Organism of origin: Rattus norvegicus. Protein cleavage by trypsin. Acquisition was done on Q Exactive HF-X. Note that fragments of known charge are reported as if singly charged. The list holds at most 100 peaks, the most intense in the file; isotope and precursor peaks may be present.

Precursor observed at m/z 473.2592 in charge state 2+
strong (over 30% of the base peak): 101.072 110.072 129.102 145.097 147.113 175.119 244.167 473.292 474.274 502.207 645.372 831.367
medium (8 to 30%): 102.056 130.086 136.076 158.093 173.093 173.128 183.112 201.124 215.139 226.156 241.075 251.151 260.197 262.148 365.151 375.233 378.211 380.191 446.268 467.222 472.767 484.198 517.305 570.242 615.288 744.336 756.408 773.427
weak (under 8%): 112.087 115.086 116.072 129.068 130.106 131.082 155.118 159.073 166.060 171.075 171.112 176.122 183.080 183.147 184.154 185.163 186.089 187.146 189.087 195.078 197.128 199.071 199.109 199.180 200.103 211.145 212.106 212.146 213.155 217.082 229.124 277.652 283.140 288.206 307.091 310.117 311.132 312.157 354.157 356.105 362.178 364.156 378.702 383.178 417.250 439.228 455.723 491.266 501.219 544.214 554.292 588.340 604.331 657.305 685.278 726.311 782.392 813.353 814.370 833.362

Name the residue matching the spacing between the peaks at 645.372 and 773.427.
Subtraction gives 128.055, which matches the residue mass of glutamine (Q) (128.059).

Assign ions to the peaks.
101.072  imm(Q)
112.087  imm(R-NH3)
145.097  a2
158.093  y1-NH3
173.093  b2
175.119  y1
176.122  y1 iso1
200.103  int. GAA
262.148  y2
283.140  b3-H2O
375.233  y3
378.211  y8-H2O++
378.702  y8-NH3++
446.268  y4
517.305  y5
588.340  y6
645.372  y7
756.408  y8-NH3
773.427  y8

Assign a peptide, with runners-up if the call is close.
{"TAQGAAALSR": 0.99}

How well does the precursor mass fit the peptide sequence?
Theoretical m/z 473.2592; mass error -0.1 ppm.

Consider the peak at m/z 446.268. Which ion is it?
m/z: 446.268 | Ion: y4 | Description: the last 4 residues (ALSR), charge 1+